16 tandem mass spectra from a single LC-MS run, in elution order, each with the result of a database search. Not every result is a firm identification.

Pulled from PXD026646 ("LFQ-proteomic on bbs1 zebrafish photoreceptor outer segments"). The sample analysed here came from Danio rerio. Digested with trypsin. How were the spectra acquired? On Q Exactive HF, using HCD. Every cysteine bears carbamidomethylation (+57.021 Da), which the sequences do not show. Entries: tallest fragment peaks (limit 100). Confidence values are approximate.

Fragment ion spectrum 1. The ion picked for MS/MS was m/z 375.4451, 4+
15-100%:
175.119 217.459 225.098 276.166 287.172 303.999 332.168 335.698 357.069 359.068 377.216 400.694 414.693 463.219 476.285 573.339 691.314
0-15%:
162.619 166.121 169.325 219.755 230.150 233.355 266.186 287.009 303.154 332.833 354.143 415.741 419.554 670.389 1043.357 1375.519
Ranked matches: {"SHESLHHPPVTTR as its M+1 isotope": 0.99}
Modifications: none; Elemental formula: C64H100N22O20; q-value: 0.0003
Fragment annotation:
175.12,y(1)
225.10,b(2)
276.17,y(2)
287.17,y(5) 2+
335.70,y(6) 2+
354.14,b(3)
377.22,y(3)
414.69,b(7) 2+
463.22,b(8) 2+
476.29,y(4)
573.34,y(5)
670.39,y(6)
691.31,b(6)

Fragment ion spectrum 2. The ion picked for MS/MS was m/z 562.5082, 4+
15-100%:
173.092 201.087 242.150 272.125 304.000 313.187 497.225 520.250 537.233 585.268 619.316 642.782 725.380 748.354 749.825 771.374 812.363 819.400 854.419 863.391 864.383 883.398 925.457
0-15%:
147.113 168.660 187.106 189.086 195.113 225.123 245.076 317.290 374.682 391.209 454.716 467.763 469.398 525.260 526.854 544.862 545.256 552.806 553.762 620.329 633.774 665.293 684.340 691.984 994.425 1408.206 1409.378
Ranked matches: {"RSFEVEDVDSSSHSSSPHTR as its M+1 isotope": 0.99}
Modifications: none; Elemental formula: C91H140N30O37; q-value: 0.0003
Fragment annotation:
187.11,b(3)-H2O 2+
272.13,SSP internal
374.68,b(6) 2+
391.21,b(3)
454.72,y(8) 2+
520.25,b(4)
585.27,y(11) 2+
619.32,b(5)
633.77,y(12)-H2O 2+
642.78,y(12) 2+
684.34,y(6)
748.35,b(6)
749.83,y(14) 2+
771.37,y(7)
863.39,b(7)

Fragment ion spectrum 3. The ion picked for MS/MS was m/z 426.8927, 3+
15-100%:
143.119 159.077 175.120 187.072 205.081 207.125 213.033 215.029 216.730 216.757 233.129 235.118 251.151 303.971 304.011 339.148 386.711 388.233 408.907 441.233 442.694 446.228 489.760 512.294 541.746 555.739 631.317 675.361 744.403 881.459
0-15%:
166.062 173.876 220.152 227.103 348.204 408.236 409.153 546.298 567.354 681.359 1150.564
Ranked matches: {"DALPHLQDNVR as its M+1 isotope": 0.99}
Modifications: none; Elemental formula: C54H88N18O18; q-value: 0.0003
Fragment annotation:
159.08,a(2)
175.12,y(1)
187.07,b(2)
348.20,LPH internal
388.23,y(3)
441.23,y(7) 2+
489.76,y(8) 2+
546.30,y(9) 2+
631.32,y(5)
744.40,y(6)
881.46,y(7)

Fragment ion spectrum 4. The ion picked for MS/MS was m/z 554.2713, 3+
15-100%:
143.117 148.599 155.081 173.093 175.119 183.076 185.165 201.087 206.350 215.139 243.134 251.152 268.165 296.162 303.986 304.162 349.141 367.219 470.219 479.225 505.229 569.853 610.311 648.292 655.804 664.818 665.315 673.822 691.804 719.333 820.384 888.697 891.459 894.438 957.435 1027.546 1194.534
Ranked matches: {"EAIEFLHTAGSAEER as its M+1 isotope": 0.99}
Modifications: none; Elemental formula: C71H110N20O26; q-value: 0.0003
Fragment annotation:
173.09,a(2)
175.12,y(1)
183.08,b(2)-H2O
201.09,b(2)
215.14,IE-CO internal
243.13,IE internal
251.15,LH internal
296.16,b(3)-H2O
304.16,y(2)
470.22,y(9)-H2O 2+
479.23,y(9) 2+
648.29,y(6)
664.82,y(12)-H2O 2+
665.32,y(12)-NH3 2+
673.82,y(12) 2+
719.33,y(7)
820.38,y(8)
957.44,y(9)

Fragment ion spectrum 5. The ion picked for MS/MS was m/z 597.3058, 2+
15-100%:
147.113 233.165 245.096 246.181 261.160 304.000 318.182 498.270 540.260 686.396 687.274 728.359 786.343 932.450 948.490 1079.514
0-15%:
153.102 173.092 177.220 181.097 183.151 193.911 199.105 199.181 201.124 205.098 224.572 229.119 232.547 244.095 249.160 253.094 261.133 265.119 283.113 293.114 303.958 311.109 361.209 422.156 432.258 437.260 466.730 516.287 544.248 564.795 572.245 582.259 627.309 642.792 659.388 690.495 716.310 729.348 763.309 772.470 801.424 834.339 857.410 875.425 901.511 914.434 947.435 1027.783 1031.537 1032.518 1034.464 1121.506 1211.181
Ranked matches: {"LFGFTEHDVK as its M+1 isotope": 0.99}
Modifications: none; Elemental formula: C56H81N13O16; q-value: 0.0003
Fragment annotation:
147.11,y(1)
205.10,FG internal
233.17,a(2)
246.18,y(2)
253.09,HD internal
261.16,b(2)
318.18,b(3)
361.21,y(3)
466.73,y(8) 2+
498.27,y(4)
540.26,y(9) 2+
627.31,y(5)
728.36,y(6)
857.41,y(7)-H2O
875.43,y(7)
914.43,y(8)-H2O
932.45,y(8)
947.44,b(8)
1079.51,y(9)

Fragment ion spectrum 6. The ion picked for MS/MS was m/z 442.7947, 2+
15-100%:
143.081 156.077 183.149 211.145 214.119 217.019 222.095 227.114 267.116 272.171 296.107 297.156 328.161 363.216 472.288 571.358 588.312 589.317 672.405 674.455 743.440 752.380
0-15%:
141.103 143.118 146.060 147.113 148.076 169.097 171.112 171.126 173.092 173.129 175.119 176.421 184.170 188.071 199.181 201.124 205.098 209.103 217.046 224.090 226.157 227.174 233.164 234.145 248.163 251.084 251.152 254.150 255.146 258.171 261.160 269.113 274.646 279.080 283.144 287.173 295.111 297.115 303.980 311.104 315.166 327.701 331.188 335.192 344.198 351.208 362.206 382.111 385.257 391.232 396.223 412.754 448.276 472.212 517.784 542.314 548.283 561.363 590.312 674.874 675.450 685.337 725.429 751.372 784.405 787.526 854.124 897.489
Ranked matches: {"PLIILTSK": 0.90}
Modifications: none; Elemental formula: C42H77N9O11; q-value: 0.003
Fragment annotation:
147.11,y(1)
183.15,a(2)
211.15,b(2)
234.15,y(2)
335.19,y(3)
385.26,y(7)-H2O 2+
448.28,y(4)
561.36,y(5)
674.46,y(6)
787.53,y(7)

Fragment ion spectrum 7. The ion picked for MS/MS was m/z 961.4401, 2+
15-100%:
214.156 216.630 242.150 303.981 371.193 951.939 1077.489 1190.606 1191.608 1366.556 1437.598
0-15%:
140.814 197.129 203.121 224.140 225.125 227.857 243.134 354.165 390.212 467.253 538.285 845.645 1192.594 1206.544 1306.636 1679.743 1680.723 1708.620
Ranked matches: {"QLELACESQEEVDGWK as its M+1 isotope": 0.90}
Modifications: only the fixed ones; Elemental formula: C81H125N21O31S; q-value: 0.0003
Fragment annotation:
214.16,a(2)
224.14,b(2)-H2O
225.13,b(2)-NH3
242.15,b(2)
243.13,LE internal
354.17,b(3)-NH3
371.19,b(3)
390.21,y(3)
467.25,b(4)-NH3
538.29,b(5)-NH3
951.94,p-H2O 2+
1077.49,y(9)
1206.54,y(10)
1366.56,y(11)
1437.60,y(12)
1679.74,y(14)

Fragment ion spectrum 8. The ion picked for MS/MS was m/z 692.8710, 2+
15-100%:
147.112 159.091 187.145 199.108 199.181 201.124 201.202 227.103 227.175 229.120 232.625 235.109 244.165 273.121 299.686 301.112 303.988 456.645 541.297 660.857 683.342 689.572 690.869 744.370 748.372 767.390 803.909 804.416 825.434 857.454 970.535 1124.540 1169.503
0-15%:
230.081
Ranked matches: {"GGDALLLDHTLMK as its M+1 isotope": 0.99}
Modifications: none; Elemental formula: C60H102N16O19S; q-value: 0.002
Fragment annotation:
147.11,y(1)
273.12,a(4)
301.11,b(4)
744.37,y(6)
857.45,y(7)
970.54,y(8)

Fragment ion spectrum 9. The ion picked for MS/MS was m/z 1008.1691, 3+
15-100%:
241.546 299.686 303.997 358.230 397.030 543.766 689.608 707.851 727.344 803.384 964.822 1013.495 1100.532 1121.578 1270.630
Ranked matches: {"SALHNDAVDSSALTAAVQGLSPDQQQELR as its M+1 isotope": 0.60}
Fragment annotation:
727.34,b(15) 2+
803.38,b(17)-H2O 2+
1013.50,y(8)
1100.53,y(9)
1270.63,y(11)

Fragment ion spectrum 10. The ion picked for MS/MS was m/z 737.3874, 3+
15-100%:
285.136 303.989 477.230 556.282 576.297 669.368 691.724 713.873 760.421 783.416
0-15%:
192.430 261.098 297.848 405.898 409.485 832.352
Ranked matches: {"HFSAIINPPQACILAVGGSEK as its M+1 isotope": 0.90}
Modifications: only the fixed ones; Elemental formula: C98H157N27O29S; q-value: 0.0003
Fragment annotation:
285.14,b(2)
477.23,y(5)
556.28,b(5)
576.30,y(6)
669.37,b(6)
713.87,y(14) 2+
760.42,y(8)
783.42,b(7)

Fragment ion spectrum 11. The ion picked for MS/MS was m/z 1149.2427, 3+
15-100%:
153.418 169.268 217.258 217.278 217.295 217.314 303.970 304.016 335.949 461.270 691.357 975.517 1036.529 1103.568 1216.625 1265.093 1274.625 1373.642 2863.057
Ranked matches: {"IQSDVTHSAMFGVPVSQSTQQLQAATAEASLNK as its M+1 isotope": 0.60}
Fragment annotation:
461.27,y(4)
975.52,y(10)
1036.53,y(20) 2+
1103.57,y(11)
1373.64,b(13)

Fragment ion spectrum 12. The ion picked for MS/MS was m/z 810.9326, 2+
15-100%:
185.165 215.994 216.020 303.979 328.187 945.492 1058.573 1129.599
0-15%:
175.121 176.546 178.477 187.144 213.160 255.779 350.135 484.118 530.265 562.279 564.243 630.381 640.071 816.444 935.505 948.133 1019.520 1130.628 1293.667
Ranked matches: {"VLDYAIEADQLIEK as its M+1 isotope": 0.99}
Modifications: none; Elemental formula: C73H118N16O25; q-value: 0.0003
Fragment annotation:
185.17,a(2)
213.16,b(2)
328.19,b(3)
350.14,DYA internal
562.28,b(5)
630.38,y(5)
816.44,y(7)
945.49,y(8)
1058.57,y(9)
1129.60,y(10)

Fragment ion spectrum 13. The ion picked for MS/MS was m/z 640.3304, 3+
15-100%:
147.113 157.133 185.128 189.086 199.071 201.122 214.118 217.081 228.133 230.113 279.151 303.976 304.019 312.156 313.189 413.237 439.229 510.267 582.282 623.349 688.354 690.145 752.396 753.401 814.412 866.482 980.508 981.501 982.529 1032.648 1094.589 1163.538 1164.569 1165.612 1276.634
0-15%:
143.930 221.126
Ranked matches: {"DTINVVLFSDHGMTQLK as its M+1 isotope": 0.90}
Modifications: none; Elemental formula: C84H136N22O27S; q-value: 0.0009
Fragment annotation:
147.11,y(1)
189.09,a(2)
199.07,b(2)-H2O
217.08,b(2)
312.16,b(3)-H2O
582.28,y(10) 2+
688.35,y(12) 2+
814.41,y(7)
1163.54,y(10)
1276.63,y(11)

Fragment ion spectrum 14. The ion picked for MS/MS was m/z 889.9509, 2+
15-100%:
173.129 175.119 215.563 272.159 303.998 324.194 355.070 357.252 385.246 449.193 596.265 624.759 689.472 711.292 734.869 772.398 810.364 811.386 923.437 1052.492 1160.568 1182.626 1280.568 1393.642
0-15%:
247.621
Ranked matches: {"TGIILNNELVDFCNR as its M+1 isotope": 0.99}
Modifications: only the fixed ones; Elemental formula: C76H124N22O25S; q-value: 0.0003
Fragment annotation:
175.12,y(1)
272.16,b(3)
357.25,a(4)
385.25,b(4)
449.19,y(3)
596.27,y(4)
711.29,y(5)
810.36,y(6)
923.44,y(7)
1052.49,y(8)
1182.63,b(11)
1280.57,y(10)
1393.64,y(11)

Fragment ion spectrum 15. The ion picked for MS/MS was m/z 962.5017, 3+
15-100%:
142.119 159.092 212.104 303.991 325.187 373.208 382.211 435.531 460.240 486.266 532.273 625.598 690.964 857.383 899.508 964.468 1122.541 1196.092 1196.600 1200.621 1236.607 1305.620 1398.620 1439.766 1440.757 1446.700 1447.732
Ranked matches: {"PNLGLPGIHPSDQLPLNSAYLSDPNQK": 0.90}
Modifications: none; Elemental formula: C128H201N35O41; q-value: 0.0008
Fragment annotation:
212.10,b(2)
325.19,b(3)
382.21,b(4)
486.27,y(4)
899.51,b(9)
964.47,y(8)
1122.54,y(10)
1196.09,y(22) 2+
1196.60,y(22) 2+ isotope
1200.62,b(23) 2+
1236.61,y(11)
1439.77,b(14)
1440.76,b(14) isotope
1446.70,y(13)

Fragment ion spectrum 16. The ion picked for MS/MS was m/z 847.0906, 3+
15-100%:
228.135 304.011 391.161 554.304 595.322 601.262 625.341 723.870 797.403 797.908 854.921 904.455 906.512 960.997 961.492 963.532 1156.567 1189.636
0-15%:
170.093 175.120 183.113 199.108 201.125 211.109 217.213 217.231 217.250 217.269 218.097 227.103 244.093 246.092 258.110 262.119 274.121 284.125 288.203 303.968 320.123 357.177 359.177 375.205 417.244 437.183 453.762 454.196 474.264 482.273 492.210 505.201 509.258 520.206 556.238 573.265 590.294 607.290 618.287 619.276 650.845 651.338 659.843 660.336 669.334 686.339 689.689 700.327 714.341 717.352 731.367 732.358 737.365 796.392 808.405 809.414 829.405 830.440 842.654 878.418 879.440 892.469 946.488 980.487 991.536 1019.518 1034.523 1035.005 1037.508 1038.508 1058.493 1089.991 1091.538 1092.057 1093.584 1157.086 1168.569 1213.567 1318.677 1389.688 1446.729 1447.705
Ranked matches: {"LNENFLVDFGAEPEGPALAHELR as its M+1 isotope": 0.60, "LNEN(+0.98)FLVDFGAEPEGPALAHELR": 0.30}
Either deamidation, or the instrument picked a heavier isotope.
Fragment annotation (best match):
175.12,y(1)
199.11,EP-CO internal
211.11,b(2)-NH3
227.10,EP internal
228.14,b(2)
244.09,NE internal
258.11,GAE internal
262.12,NF internal
284.13,PEG internal
288.20,y(2)
320.12,DFG internal
357.18,b(3)
375.21,NFL internal
391.16,ENF internal
417.24,y(3)
453.76,y(8) 2+
454.20,b(4)-NH3
482.27,y(9) 2+
505.20,NENF internal
554.30,y(4)
590.29,a(5)
595.32,y(11) 2+
601.26,b(5)-NH3
618.29,b(5)
625.34,y(5)
650.85,y(12)-H2O 2+
651.34,y(12)-NH3 2+
659.84,y(12) 2+
714.34,b(6)-NH3
723.87,y(14) 2+
731.37,b(6)
797.40,y(15) 2+
797.91,y(15) 2+ isotope
830.44,b(7)
854.92,y(16) 2+
904.46,y(17) 2+
906.51,y(8)
961.00,y(18) 2+
961.49,y(18) 2+ isotope
963.53,y(9)
1034.52,y(19) 2+
1091.54,y(20) 2+
1189.64,y(11)
1318.68,y(12)
1389.69,y(13)
1446.73,y(14)